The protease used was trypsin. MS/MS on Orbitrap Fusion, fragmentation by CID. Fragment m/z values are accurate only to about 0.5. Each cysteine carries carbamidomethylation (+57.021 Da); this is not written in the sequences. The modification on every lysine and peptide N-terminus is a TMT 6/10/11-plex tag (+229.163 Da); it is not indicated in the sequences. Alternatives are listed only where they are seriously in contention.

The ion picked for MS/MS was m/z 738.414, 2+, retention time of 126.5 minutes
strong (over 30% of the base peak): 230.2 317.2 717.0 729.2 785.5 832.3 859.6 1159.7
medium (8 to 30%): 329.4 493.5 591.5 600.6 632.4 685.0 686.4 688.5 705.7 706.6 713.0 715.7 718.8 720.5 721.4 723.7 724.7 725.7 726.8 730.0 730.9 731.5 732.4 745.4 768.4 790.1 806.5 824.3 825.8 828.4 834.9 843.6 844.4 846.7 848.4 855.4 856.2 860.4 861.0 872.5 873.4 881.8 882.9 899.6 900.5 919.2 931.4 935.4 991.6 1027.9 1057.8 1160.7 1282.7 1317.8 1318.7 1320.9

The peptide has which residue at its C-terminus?
Arginine, symbol R.

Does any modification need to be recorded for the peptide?
Negative.

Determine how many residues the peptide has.
Its length is 11 residues.

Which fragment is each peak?
731.5	y6
991.6	y8 +FL
1159.7	y10 +PA
317.2	b1 +S
632.4	b4 +PAF
745.4	b5 +L
729.2	parent-H2O^2+
1160.7	y10 isotope

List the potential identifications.
SPAFLPNTFPR (prob. 95%)

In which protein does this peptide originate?
Zinc finger protein 292 (ZNF292, O60281), residues 1462 to 1472.

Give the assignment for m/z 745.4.
mz=745.4; ion=b5; description=the first 5 residues (SPAFL), charge 1+

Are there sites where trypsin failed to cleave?
None.